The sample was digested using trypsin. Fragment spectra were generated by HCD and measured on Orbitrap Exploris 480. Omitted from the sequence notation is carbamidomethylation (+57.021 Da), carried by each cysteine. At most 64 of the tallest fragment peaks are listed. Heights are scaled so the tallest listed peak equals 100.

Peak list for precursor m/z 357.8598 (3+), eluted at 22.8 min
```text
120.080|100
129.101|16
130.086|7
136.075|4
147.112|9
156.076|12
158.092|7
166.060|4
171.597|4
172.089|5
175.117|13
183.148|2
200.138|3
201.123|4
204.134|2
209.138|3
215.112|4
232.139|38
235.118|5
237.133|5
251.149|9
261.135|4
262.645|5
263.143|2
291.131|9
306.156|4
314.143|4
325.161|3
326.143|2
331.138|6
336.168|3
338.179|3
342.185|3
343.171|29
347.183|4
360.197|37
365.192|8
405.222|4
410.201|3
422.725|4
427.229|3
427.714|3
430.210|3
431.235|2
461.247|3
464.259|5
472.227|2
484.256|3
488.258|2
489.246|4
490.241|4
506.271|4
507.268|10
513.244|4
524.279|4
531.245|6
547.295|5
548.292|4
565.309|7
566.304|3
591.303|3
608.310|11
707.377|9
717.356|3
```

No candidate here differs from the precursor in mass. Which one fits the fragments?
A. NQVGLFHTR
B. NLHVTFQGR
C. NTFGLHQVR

Which one? B, NLHVTFQGR.

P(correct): 99%
Fragment annotation: y1 175.117, y2 232.139, y3 360.197, y4 507.268, y5 608.310, y6 707.377, y7²⁺ 422.725, b3 365.192, b4 464.259, b5 565.309, y1-NH3 158.092, y2-NH3 215.112, y3-H2O 342.185, y3-NH3 343.171, y3-NH3²⁺ 172.089, y4-NH3 490.241, b3-H2O 347.183, b5-H2O 547.295, b5-NH3 548.292, a2 200.138, internal-VT 201.123, internal-HV-CO 209.138, internal-HV 237.133, internal-LH 251.149, internal-HVT 338.179, immonium F 120.080